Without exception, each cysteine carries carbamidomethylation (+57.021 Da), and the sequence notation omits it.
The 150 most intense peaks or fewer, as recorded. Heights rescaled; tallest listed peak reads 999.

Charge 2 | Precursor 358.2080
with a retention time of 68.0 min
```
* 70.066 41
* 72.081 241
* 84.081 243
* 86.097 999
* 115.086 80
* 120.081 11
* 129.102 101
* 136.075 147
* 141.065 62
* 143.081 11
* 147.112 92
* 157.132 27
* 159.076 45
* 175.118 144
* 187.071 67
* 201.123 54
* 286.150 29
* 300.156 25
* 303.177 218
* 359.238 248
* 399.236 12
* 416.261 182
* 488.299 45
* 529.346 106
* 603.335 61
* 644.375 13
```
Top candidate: ADLLGAR
Chance of being right: 0.98
Modifications: none
Chemical formula: C30H54N10O10
Error: -1.4 ppm
Intensity explained: 56%
Backbone bonds with an ion: 5 of 6
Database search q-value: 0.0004
Protein: Intermembrane phospholipid transport system ATP-binding protein MlaF (mlaF, Q88P94)
Protein positions: 263-269
Organism: Pseudomonas putida
Residues the ladder does not order: G5-A6
Annotated peaks: 86.097 is L/I immonium | 159.076 is a2 | 175.118 is y1 | 187.071 is b2 | 286.150 is y3-NH3 | 300.156 is b3 | 303.177 is y3 | 399.236 is y4-NH3 | 416.261 is y4 | 529.346 is y5 | 644.375 is y6

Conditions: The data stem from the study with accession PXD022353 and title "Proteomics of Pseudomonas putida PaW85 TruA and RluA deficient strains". Sample species: Pseudomonas putida KT2440. Experimental condition: strain: PaW85 (KT2440 isogenic); material: whole cells; genotype: rluA deletion; medium: M9 glucose + casamino acids; time: mid-log phase. Peptides were generated by digestion with trypsin. The data come from LTQ Orbitrap XL.